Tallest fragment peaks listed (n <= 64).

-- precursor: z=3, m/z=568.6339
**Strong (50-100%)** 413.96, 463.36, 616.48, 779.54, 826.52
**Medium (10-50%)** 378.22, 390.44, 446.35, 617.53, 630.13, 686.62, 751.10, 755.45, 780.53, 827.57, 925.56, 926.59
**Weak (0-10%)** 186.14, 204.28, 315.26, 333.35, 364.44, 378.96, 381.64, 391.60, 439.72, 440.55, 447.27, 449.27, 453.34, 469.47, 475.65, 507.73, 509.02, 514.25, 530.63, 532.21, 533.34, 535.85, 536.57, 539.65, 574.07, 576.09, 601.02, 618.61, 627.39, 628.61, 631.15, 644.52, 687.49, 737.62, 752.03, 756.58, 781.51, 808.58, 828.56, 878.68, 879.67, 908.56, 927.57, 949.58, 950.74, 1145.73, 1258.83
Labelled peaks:
  204.28 y(2)
  333.35 y(3)
  446.35 y(4)
  616.48 y(6)
  779.54 y(7)
  390.44 y(7)^2
  878.68 y(8)
  949.58 y(9)
  539.65 y(10)^2
  514.25 b(5)
  627.39 b(6)
  755.45 b(7)
  378.22 b(7)^2
  826.52 b(8)
  413.96 b(8)^2
  925.56 b(9)
  463.36 b(9)^2
  1145.73 b(11)
  1258.83 b(12)
  630.13 b(12)^2
  686.62 b(13)^2
  751.10 b(14)^2
  186.14 y(2)-H2O
  315.26 y(3)-H2O
  908.56 b(9)-NH3
  535.85 b(10)-H2O^2
  447.27 y(4) 13C
  617.53 y(6) 13C
  756.58 b(7) 13C
  780.53 y(7) 13C
  827.57 b(8) 13C
  879.67 y(8) 13C
  926.59 b(9) 13C
Suggested sequence: SPEEALQAVYGLIEGK, probability 99%
PTMs: none
Formula: C76H122N18O26
Taxon: Gallus gallus
Stretches of unproven order: S1-A5, G15-K16

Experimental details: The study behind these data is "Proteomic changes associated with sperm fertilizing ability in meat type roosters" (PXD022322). Sample from Gallus gallus. Experimental condition: material: spermatozoa. Digestion: trypsin. MS used: LTQ Orbitrap Velos. Expect fragment mass errors of up to 0.5 m/z.